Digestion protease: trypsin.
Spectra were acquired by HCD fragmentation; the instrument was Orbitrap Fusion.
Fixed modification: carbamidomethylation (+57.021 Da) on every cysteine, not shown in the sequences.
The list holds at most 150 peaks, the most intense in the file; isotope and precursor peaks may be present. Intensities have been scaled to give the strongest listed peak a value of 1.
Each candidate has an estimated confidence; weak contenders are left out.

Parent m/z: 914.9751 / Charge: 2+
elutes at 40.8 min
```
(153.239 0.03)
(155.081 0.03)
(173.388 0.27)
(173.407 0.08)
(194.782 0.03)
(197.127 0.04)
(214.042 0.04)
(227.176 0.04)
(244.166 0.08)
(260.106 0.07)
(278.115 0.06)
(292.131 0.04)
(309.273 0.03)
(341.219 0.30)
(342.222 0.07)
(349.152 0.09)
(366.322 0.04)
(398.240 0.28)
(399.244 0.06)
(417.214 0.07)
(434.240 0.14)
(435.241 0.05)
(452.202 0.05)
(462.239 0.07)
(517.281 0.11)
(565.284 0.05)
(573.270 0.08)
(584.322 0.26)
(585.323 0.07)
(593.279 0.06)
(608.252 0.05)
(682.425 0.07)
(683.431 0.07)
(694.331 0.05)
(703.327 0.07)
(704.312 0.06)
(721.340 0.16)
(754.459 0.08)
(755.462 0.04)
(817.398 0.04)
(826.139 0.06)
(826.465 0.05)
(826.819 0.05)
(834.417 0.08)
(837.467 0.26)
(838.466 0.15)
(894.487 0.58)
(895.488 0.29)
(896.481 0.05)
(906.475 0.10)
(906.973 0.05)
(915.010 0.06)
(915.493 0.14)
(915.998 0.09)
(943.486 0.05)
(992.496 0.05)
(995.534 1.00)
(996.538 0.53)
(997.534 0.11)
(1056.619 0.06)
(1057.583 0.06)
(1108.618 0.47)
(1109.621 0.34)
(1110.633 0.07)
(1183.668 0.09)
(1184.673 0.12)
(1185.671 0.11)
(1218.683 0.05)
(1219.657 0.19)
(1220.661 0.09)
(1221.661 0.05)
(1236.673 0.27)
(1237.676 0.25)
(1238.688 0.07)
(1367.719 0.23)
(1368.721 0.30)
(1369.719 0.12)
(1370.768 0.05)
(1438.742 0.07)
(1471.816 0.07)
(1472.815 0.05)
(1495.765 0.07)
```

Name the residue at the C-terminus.
K, lysine.

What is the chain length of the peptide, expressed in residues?
The peptide has 18 residues.

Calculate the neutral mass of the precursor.
Mass (neutral) 1827.936 Da, computed as (m/z − 1.00728) × 2.

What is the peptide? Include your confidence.
LGYGAMQITGPGVWGPPK 99%

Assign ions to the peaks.
- internal GP, 155.08
- y2, 244.17
- internal MQ, 260.11
- internal GYG, 278.12
- internal YGA, 292.13
- y3, 341.22
- y3 iso1, 342.22
- internal GYGA, 349.15
- y4, 398.24
- y4 iso1, 399.24
- a5, 434.24
- a5 iso1, 435.24
- b5, 462.24
- a6, 565.28
- y5, 584.32
- y5 iso1, 585.32
- b6, 593.28
- b7-H2O, 703.33
- b7-NH3, 704.31
- b7, 721.34
- b8-NH3, 817.40
- b8, 834.42
- y8, 837.47
- y8 iso1, 838.47
- y9, 894.49
- y9 iso1, 895.49
- precursor-NH3(2+), 906.48
- precursor-NH3(2+) iso1, 906.97
- b10, 992.50
- y10, 995.53
- y10 iso1, 996.54
- y10 iso2, 997.53
- y11, 1108.62
- y11 iso1, 1109.62
- y11 iso2, 1110.63
- y12-H2O, 1218.68
- y12-NH3, 1219.66
- y12-NH3 iso1, 1220.66
- y12-NH3 iso2, 1221.66
- y12, 1236.67
- y12 iso1, 1237.68
- y12 iso2, 1238.69
- y13, 1367.72
- y13 iso1, 1368.72
- y13 iso2, 1369.72
- y14, 1438.74
- y15, 1495.77